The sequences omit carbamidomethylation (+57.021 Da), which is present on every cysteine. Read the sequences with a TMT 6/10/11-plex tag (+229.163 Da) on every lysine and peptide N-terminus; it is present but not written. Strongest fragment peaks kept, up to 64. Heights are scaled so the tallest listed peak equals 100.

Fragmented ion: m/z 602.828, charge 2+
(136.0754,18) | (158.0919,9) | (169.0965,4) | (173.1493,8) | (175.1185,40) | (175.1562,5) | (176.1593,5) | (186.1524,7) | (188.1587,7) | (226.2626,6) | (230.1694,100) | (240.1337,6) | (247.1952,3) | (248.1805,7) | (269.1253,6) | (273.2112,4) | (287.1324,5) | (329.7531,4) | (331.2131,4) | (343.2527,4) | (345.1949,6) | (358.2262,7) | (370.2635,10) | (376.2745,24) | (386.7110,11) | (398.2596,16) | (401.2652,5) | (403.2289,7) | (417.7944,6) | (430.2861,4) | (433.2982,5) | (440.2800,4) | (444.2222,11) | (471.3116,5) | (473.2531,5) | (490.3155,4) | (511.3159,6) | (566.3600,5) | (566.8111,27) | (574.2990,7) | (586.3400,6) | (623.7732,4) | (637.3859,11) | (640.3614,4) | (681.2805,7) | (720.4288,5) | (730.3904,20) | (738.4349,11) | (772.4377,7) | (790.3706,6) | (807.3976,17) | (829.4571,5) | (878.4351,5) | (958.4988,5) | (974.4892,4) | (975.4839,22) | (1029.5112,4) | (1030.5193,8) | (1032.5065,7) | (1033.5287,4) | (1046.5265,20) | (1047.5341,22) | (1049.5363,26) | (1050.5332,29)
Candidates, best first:
#1 PAPAATYER (99%)
Elemental formula: C51[13C]4H86N13[15N]O16
Protein's organism: Homo sapiens
Labelled peaks: y1 +R (175.12), y7 (807.40), y8 +A (878.44), b2 +PA (398.26), b5 +PAA (637.39), b6 +T (738.43), y1-NH3 (158.09), y2-NH3 (287.13), y7-NH3 (790.37), b6-H2O (720.43), a2 (370.26), internal-APA (240.13), Imm-Y (136.08), whole tag (230.17)

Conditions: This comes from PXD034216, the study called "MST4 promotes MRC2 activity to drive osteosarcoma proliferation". The sample derives from Homo sapiens. Recorded for this sample: strain: SaOS-2; material: osteosarcoma cells; tmt mix: MST4 overexpression and empty vector control, three replicates each. Enzyme: trypsin. Acquired on Orbitrap Fusion with HCD.